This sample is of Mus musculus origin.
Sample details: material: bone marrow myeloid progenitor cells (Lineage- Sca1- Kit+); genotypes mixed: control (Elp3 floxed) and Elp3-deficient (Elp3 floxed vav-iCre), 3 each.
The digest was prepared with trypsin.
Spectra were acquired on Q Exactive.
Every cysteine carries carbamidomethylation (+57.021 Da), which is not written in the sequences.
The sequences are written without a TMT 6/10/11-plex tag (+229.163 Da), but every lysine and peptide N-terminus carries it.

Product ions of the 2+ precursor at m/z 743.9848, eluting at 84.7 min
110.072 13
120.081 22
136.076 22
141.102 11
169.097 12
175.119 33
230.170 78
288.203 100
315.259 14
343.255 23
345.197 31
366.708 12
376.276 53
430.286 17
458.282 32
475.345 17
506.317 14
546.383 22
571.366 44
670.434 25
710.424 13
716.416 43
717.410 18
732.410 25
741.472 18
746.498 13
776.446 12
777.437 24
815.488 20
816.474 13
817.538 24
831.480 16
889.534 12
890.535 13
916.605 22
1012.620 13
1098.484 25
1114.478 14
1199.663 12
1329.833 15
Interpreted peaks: 376.276 y1 +K, 475.345 y2 +V, 546.383 y3 +A, 746.498 y5 +TV, 817.538 y6 +A, 916.605 y7 +V, 345.197 b1 +D, 458.282 b2 +L, 571.366 b3 +I, 670.434 b4 +V, 741.472 b5 +A, 1012.620 b8 +TVA, 430.286 a2, 230.170 tag ion
Proposed sequence: DLIVATVAVK (firm, 99%)
Mods: only the fixed ones | Calculated mass: 1485.9536 Da | Error: +1.0 ppm | Matched intensity: 43% | Bond coverage: 8 of 9 | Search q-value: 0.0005 | Organism: Mus musculus | Order not shown by the fragments: T6-V7